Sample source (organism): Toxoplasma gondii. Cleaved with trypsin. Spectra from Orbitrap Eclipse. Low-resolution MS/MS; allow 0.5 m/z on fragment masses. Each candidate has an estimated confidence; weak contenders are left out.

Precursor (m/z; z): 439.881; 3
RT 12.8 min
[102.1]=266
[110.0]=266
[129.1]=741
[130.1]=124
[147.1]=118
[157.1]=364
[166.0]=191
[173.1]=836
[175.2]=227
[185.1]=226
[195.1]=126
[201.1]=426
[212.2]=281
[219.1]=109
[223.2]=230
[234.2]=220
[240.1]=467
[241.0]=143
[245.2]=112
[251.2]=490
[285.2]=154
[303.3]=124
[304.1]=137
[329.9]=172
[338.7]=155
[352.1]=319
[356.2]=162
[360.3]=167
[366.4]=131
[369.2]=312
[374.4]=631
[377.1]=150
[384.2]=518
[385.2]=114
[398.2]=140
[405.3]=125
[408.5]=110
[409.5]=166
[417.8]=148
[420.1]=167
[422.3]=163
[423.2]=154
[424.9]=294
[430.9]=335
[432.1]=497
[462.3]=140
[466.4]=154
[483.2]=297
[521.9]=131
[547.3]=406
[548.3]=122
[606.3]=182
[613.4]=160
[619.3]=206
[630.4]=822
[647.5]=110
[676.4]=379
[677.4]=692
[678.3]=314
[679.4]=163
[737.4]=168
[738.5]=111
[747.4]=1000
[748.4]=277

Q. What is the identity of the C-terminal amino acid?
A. K = lysine.

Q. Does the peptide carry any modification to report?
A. No, nothing to report.

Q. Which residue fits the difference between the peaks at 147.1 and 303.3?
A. Observed 156.2, residue mass 156.1, matched to arginine (R).

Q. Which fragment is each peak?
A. 147.1 [y1 +K]; 303.3 [y2 +R]; 432.1 [y3 +E]; 547.3 [y4 +D]; 676.4 [y5 +E]; 338.7 [y5++]; 747.4 [y6 +A]; 374.4 [y6++]; 430.9 [y7++ +I]; 466.4 [y8++ +A]; 129.1 [y1-H2O]; 285.2 [y2-H2O]; 240.1 [b2-H2O]; 369.2 [b3-H2O]; 102.1 [a1]; 548.3 [y4 13C]; 748.4 [y6 13C]

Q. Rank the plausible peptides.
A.
1) EQEAIAEDERK [firm, 99%]

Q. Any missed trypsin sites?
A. The peptide has 1, after R10.